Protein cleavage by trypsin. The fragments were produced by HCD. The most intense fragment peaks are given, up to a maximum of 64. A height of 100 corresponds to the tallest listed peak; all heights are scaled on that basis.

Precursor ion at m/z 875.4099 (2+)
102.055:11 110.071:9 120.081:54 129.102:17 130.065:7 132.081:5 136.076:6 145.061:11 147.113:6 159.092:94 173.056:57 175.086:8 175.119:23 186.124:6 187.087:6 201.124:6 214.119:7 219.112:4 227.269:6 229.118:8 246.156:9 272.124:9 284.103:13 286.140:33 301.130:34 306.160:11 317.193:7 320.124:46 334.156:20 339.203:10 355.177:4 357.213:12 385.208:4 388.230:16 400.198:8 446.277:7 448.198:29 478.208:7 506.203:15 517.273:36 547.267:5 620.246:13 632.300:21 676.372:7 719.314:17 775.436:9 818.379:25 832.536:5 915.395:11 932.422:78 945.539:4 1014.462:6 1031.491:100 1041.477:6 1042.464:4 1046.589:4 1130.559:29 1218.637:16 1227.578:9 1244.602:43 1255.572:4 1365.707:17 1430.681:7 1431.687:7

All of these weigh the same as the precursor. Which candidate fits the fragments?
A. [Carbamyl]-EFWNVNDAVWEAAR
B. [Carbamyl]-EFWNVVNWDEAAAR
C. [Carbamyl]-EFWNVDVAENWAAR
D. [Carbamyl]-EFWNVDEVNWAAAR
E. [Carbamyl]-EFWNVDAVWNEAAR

Choice B ([Carbamyl]-EFWNVVNWDEAAAR).

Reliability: strong
Labelled peaks:
102.06	E immonium
120.08	F immonium
145.06	a1
159.09	W immonium
173.06	b1
175.12	y1
186.12	int(NV-CO)
214.12	int(NV)
246.16	y2
272.12	int(EAA)
301.13	int(WN)
306.16	int(FW-CO)
317.19	y3
320.12	b2
334.16	int(FW)
388.23	y4
400.20	int(WNV)
448.20	int(FWN)
478.21	a3
506.20	b3
517.27	y5
547.27	int(FWNV)
620.25	b4
632.30	y6
719.31	b5
818.38	b6
915.40	b7-NH3
932.42	b7
1014.46	y9-NH3
1031.49	y9
1130.56	y10
1227.58	y11-NH3
1244.60	y11
1430.68	y12
1431.69	y12 iso1